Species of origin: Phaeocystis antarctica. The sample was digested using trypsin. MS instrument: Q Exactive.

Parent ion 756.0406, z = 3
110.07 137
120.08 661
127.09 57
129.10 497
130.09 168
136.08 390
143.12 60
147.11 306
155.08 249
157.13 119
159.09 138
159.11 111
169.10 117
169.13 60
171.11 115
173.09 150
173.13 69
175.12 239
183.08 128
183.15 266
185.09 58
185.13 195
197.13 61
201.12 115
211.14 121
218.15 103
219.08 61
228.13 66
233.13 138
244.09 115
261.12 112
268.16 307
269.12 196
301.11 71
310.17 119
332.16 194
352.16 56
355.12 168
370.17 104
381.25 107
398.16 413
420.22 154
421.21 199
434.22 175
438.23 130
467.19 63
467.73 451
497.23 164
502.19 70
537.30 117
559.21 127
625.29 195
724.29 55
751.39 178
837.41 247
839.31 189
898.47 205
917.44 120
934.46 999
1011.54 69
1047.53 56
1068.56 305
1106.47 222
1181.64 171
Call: EAGDFGFDPLGLLPGNEVQYK [99%]
Modifications: none
Calculated mass: 2265.0954 Da
Error: +2.0 ppm
Intensity explained: 71%
Bond coverage: 10 of 20
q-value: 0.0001
Source protein: Chlorophyll a-b binding protein, chloroplastic (PANT1444_LOCUS4099, A0A7S0E8X2)
Position in protein: 168-188
Precursor neutral mass: 2265.100 Da
Peaks accounted for:
120.08  immonium F
127.09  int. PG-28
129.10  y1-18
130.09  y1-17
136.08  immonium Y
143.12  int. LG-28
147.11  y1
155.08  int. PG
171.11  int. LG
173.09  a2
183.08  b2-18
183.15  int. PL-28
211.14  int. PL
228.13  int. VQ
244.09  int. NE
268.16  int. PLG
269.12  int. PGN
301.11  int. GNE
310.17  y2
352.16  int. FGF
355.12  b4-18
398.16  int. PGNE
420.22  y3-18
421.21  y3-17
438.23  y3
467.19  int. DFGF
467.73  y8^2
497.23  int. PGNEV
502.19  b5-18
537.30  y4
559.21  b6-18
625.29  int. PGNEVQ
724.29  b7
837.41  y7
839.31  b8
917.44  y8-17
934.46  y8
1047.53  y9
1106.47  b11
Probably co-isolated: LAM[+15.9949]IGIFGFLAESK, 2+, precursor 756.91. Ions: b2 185.13, b3 332.16, y4 434.22, y7 751.39, y9 1011.54, y10 1068.56